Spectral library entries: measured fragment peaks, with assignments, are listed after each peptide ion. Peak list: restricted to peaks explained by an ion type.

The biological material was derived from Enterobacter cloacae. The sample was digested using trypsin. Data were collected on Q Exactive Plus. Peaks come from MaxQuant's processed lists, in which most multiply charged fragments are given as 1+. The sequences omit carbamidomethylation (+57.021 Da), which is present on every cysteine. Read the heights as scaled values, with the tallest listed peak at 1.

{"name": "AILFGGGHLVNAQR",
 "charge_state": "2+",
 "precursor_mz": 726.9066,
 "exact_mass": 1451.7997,
 "data": [[110.0719, 0.358, "Imm-H"], [120.0813, 0.167, "Imm-F"], [157.1339, 0.232, "a2"], [175.1195, 0.118, "y1"], [185.1289, 0.396, "b2"], [223.1559, 0.285, "internal-HL-CO"], [233.1654, 0.226, "internal-LF-CO"], [251.1509, 0.367, "internal-HL"], [261.1598, 0.097, "internal-LF"], [298.2132, 0.219, "b3"], [488.2594, 0.170, "y4"], [587.3273, 0.165, "y5"], [700.4111, 0.180, "y6"], [837.4738, 0.144, "y7"], [894.4901, 0.083, "y8"], [951.5149, 0.159, "y9"], [1008.5356, 0.882, "y10"], [1155.6046, 1.000, "y11"], [1268.6887, 0.632, "y12"]]}
Conf.: 99%

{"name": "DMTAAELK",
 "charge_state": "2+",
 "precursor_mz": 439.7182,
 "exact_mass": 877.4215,
 "data": [[74.0609, 0.067, "Imm-T"], [84.0452, 0.095, "Imm-E-H2O"], [84.0816, 0.145, "Imm-K-NH3"], [86.0972, 0.366, "Imm-L/I"], [88.0401, 0.123, "a1"], [102.0556, 0.082, "Imm-E"], [104.0535, 0.208, "Imm-M"], [129.1026, 0.223, "y1-H2O"], [130.0867, 0.099, "y1-NH3"], [145.0973, 0.062, "internal-TA-CO"], [147.1131, 0.223, "y1"], [155.0822, 0.041, "internal-TA-H2O"], [173.0929, 0.083, "internal-TA"], [201.0876, 0.078, "internal-AE"], [219.0802, 1.000, "a2"], [229.0641, 0.042, "b2-H2O"], [244.1295, 0.106, "internal-TAA"], [247.0753, 0.194, "b2"], [260.1974, 0.376, "y2"], [272.1244, 0.102, "internal-AAE"], [314.1720, 0.042, "internal-AEL"], [330.1109, 0.049, "b3-H2O"], [371.2311, 0.094, "y3-H2O"], [373.1728, 0.164, "internal-TAAE"], [389.2411, 0.074, "y3"], [460.2776, 0.225, "y4"], [531.3153, 0.312, "y5"], [632.3624, 0.827, "y6"]]}
Conf.: 99%

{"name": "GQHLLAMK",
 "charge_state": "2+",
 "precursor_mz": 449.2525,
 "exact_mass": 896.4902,
 "data": [[84.0452, 0.185, "Imm-Q-NH3"], [84.0817, 0.628, "Imm-K-NH3"], [86.0973, 0.981, "Imm-L/I"], [104.0535, 0.273, "Imm-M"], [110.0720, 1.000, "Imm-H"], [129.1028, 0.949, "y1-H2O"], [130.0868, 0.508, "y1-NH3"], [147.1133, 0.675, "y1"], [169.0614, 0.167, "b2-NH3"], [186.0880, 0.189, "b2"], [278.1541, 0.263, "y2"], [305.1364, 0.149, "b3-H2O"], [323.1471, 0.270, "b3"], [349.1924, 0.155, "y3"], [436.2303, 0.159, "b4"], [462.2766, 0.252, "y4"], [575.3602, 0.246, "y5"], [620.3546, 0.247, "b6"], [712.4201, 0.912, "y6"]]}
Conf.: 99%

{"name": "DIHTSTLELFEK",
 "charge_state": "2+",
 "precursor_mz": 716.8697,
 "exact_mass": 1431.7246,
 "data": [[102.0559, 0.164, "Imm-E"], [110.0719, 1.000, "Imm-H"], [120.0814, 0.466, "Imm-F"], [129.1027, 0.310, "y1-H2O"], [130.0867, 0.180, "y1-NH3"], [147.1132, 0.395, "y1"], [201.1241, 0.280, "a2"], [215.1398, 0.094, "internal-TL"], [239.1149, 0.165, "internal-HT"], [251.1504, 0.094, "internal-IH"], [258.1458, 0.229, "y2-H2O"], [276.1566, 0.188, "y2"], [348.1678, 0.189, "b3-H2O"], [366.1778, 0.491, "b3"], [423.2250, 0.221, "y3"], [467.2273, 0.152, "b4"], [536.3130, 0.183, "y4"], [665.3542, 0.080, "y5"], [897.4280, 0.326, "b8"], [966.5142, 0.424, "y8"], [1010.5162, 0.164, "b9"], [1067.5627, 0.717, "y9"], [1186.6135, 0.787, "y10-H2O"], [1204.6228, 0.785, "y10"], [1299.6970, 0.111, "y11-H2O"]]}
Conf.: 99%

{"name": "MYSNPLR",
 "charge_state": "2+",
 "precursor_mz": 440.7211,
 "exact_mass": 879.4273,
 "data": [[70.0660, 0.164, "Imm-P"], [86.0972, 0.249, "Imm-L/I"], [87.0562, 0.029, "Imm-N"], [104.0535, 0.603, "Imm-M"], [136.0760, 0.311, "Imm-Y"], [175.1194, 0.184, "y1"], [202.0839, 0.018, "internal-SN"], [267.1166, 0.758, "a2"], [295.1118, 0.071, "b2"], [368.2299, 0.108, "y3-NH3"], [385.2566, 0.173, "y3"], [482.2740, 0.019, "y4-NH3"], [499.2997, 0.101, "y4"], [586.3320, 1.000, "y5"], [749.3965, 0.475, "y6"]]}
Conf.: 99%